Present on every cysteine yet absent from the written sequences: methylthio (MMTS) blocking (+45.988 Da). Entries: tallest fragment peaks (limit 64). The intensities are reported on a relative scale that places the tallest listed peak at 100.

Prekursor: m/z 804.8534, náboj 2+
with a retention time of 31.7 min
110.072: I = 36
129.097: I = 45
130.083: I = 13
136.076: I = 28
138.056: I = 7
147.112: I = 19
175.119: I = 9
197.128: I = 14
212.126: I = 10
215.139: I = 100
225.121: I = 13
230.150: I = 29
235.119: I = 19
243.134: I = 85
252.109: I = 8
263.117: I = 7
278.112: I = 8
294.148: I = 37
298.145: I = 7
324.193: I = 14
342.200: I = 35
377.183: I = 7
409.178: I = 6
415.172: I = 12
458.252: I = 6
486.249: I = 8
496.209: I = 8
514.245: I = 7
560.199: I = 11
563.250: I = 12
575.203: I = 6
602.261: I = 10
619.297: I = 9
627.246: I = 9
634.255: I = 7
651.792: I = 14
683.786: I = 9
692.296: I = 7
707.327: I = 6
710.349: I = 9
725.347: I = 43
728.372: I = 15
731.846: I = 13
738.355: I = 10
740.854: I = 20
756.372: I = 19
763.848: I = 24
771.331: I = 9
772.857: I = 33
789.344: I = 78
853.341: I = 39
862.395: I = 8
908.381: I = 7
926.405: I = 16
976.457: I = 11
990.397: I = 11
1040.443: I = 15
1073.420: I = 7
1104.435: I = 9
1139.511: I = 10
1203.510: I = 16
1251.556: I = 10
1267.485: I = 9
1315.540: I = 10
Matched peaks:
y1 147.112
y2 294.148
y3 409.178
y5 627.246
y7 853.341
y8 990.397
y9 1104.435
y10 1267.485
y10²⁺ 634.255
y11²⁺ 683.786
b2 243.134
b3 342.200
b5 619.297
b6 756.372
b11 1315.540
y2-CH4SO 230.150
y5-CH4SO 563.250
y7-CH4SO 789.344
y8-CH4SO 926.405
y9-CH4SO 1040.443
y10-CH4SO 1203.510
y11-CH4SO²⁺ 651.792
b2-H2O 225.121
b3-H2O 324.193
b6-H2O 738.355
b11-CH4SO 1251.556
a2 215.139
a6 728.372
precursor-CH4SO²⁺ 772.857
int. HP 235.119
int. NH 252.109
int. YN 278.112
int. VYN 377.183
int. YNH 415.172
int. PEAM[+15.9949]D 560.199
immonium H 110.072
immonium Y 136.076
Match: EIVYNHPEAM[+15.9949]DM[+15.9949]K (0.99)
Chemical formula: C68H105N17O24S2 | Intensity explained: 71% | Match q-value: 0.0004 | Protein's organism: Campylobacter jejuni | Neutral mass: 1607.692 Da

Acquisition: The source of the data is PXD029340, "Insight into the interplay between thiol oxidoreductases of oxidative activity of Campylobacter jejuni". Biological source: Campylobacter jejuni subsp. jejuni 81116. Experimental condition: strain: 81116; genome: CP000814; material: cells; extract: periplasmic proteins (osmotic shock, TCA precipitation); medium: BHI with 5% fetal bovine serum; time: 16-18 h; setting: microaerobic, 37 °C. Digested with trypsin. The spectra were recorded on Q Exactive.